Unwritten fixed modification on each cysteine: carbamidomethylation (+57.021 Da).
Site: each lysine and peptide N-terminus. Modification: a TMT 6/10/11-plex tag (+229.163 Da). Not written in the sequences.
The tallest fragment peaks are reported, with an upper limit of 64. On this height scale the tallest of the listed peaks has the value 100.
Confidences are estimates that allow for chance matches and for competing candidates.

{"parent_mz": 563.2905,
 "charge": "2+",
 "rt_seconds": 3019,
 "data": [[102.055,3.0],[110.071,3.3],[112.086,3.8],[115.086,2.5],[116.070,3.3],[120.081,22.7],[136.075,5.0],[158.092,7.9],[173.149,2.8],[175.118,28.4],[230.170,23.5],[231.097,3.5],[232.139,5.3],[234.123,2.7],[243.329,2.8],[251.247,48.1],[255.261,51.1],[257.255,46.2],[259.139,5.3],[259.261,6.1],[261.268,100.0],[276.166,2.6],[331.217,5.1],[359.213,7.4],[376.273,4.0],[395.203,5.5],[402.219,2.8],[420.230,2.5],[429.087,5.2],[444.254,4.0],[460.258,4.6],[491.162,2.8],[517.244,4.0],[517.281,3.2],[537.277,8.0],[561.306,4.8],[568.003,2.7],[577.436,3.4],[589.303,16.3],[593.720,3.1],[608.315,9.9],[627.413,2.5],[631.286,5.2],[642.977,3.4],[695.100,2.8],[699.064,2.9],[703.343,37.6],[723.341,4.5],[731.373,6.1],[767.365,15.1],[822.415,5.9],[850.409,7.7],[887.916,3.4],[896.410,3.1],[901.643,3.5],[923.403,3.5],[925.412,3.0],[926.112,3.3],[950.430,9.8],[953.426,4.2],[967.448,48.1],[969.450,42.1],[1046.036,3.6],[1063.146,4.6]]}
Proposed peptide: ETENFTR
Match confidence: 0.98
PTMs: only the fixed ones
Molecular formula: C45[13C]4H77N12[15N]O17
Calculated mass: 1124.5665 Da
Error: -0.0 ppm
Matched intensity: 30%
Bond coverage: 6 of 6
From protein: DZIP3-like HEPN domain-containing protein (MGAL_10B074980, A0A8B6H7Y4)
Residues: 196-202
Protein's organism: Mytilus galloprovincialis
Precursor neutral mass: 1124.566 Da
Order not shown by the fragments: none
Peak labels:
* 175.118 = y(1)
* 276.166 = y(2)
* 537.277 = y(4)
* 767.365 = y(6)
* 359.213 = b(1)
* 460.258 = b(2)
* 589.303 = b(3)
* 703.343 = b(4)
* 850.409 = b(5)
* 158.092 = y(1)-NH3
* 259.139 = y(2)-NH3
* 331.217 = a(1)
* 561.306 = a(3)
* 822.415 = a(5)
* 102.055 = immonium E
* 112.086 = immonium R-NH3
* 120.081 = immonium F
* 230.170 = cleaved tag

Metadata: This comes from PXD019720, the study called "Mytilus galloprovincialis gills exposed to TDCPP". Species sampled: Mytilus galloprovincialis. Experimental condition: run type: fraction series; material: gills; mixed conditions: control, solvent control (acetone) and TDCPP 10 µg/L at 7 and 28 days; extract: high pH reversed-phase peptide fraction; fraction: fraction 1. The protease here was trypsin. Spectrometer: LTQ Orbitrap Elite.